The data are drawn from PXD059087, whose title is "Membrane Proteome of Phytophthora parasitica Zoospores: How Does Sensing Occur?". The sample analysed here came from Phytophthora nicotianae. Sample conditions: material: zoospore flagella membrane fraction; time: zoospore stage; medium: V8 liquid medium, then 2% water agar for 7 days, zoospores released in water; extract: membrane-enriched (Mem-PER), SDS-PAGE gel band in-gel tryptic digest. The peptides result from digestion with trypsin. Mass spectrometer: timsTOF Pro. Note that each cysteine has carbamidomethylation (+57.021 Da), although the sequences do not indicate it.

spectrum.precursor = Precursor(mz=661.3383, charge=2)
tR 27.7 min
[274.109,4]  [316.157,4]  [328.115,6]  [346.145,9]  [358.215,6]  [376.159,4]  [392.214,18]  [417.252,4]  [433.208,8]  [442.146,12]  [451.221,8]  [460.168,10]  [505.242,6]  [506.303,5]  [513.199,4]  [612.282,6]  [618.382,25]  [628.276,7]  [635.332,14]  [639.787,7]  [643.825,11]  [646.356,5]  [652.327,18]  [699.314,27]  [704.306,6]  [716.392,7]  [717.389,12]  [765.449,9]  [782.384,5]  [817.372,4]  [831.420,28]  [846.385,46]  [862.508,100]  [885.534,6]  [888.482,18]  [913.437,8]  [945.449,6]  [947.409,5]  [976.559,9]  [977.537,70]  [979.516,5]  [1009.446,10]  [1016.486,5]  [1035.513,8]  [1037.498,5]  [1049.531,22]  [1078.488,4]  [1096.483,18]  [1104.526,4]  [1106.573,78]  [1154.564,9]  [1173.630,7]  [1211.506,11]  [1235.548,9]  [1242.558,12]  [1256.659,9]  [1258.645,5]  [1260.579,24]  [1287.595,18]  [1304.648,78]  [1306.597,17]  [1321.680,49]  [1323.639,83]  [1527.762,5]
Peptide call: NTEN[Deamidated]PFLLSGTK, confident
Modified residues: deamidation on N4 | Molecular formula: C58H92N14O21 | Monoisotopic mass: 1320.6561 Da | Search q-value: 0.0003 | Neutral mass: 1320.662 Da | Order not fixed by the main ion series: N1-T2, S9-K12
Annotation:
328.115  b3-NH3
358.215  PFL internal
392.214  y4
460.168  b4
618.382  y6
652.327  prec-H2O++
765.449  y7
817.372  b7
862.508  y8
913.437  b8-NH3
977.537  y9
1106.573  y10